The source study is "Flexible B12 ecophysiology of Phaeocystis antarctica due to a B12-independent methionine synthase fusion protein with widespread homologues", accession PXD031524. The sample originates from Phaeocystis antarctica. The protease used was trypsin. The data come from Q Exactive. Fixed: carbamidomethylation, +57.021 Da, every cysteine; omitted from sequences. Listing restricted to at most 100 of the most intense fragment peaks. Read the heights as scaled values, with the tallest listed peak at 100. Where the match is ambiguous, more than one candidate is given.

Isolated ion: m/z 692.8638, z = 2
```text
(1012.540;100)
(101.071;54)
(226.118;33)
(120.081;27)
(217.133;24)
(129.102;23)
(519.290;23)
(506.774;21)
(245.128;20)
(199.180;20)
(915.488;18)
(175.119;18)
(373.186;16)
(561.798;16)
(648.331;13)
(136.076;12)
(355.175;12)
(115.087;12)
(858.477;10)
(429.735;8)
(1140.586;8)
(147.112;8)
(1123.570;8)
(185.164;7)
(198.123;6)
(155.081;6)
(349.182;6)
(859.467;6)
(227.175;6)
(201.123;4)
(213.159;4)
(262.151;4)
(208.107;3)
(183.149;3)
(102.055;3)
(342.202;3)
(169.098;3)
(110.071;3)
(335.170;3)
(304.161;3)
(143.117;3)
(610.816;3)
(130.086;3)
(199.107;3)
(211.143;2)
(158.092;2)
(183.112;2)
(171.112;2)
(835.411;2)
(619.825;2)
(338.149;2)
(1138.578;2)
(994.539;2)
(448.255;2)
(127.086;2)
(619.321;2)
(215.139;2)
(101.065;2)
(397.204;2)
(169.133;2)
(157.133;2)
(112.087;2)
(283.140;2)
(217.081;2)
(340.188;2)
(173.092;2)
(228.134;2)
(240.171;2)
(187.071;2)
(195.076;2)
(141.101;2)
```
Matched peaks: 175.119 = y1, 262.151 = y2, 349.182 = y3, 519.290 = y5, 648.331 = y6, 858.477 = y8, 429.735 = y8²⁺, 915.488 = y9, 1012.540 = y10, 506.774 = y10²⁺, 1140.586 = y11, 619.321 = y12²⁺, 245.128 = b2, 373.186 = b3, 1123.570 = b11, 158.092 = y1-NH3, 994.539 = y10-H2O, 561.798 = y11-H2O²⁺, 610.816 = y12-NH3²⁺, 355.175 = b3-H2O, 217.133 = a2, 127.086 = PG-CO internal, 143.117 = GI-CO internal, 155.081 = PG internal, 171.112 = GI internal, 183.112 = IS-H2O internal, 183.149 = PL-CO internal, 187.071 = EG internal, 198.123 = PQ-CO internal, 201.123 = IS internal, 211.143 = PL internal, 226.118 = PQ internal, 283.140 = QPG internal, 340.188 = PLE internal, 397.204 = GPLE internal, 101.071 = Imm-Q, 102.055 = Imm-E, 112.087 = Imm-R-NH3, 120.081 = Imm-F, 619.825 = y12²⁺ isotope
Top candidate: FPQPGPLEGISSR - 99%
Formula: C62H97N17O19
Calculated mass: 1383.7147 Da
Mass error: -1.2 ppm
Intensity explained: 77%
Bond coverage: 10 of 12
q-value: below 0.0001
Protein: ABC transporter domain-containing protein (PANT1444_LOCUS2853, A0A7S0E382)
Position in protein: 662-674
Protein's organism: Phaeocystis antarctica
Neutral mass: 1383.713 Da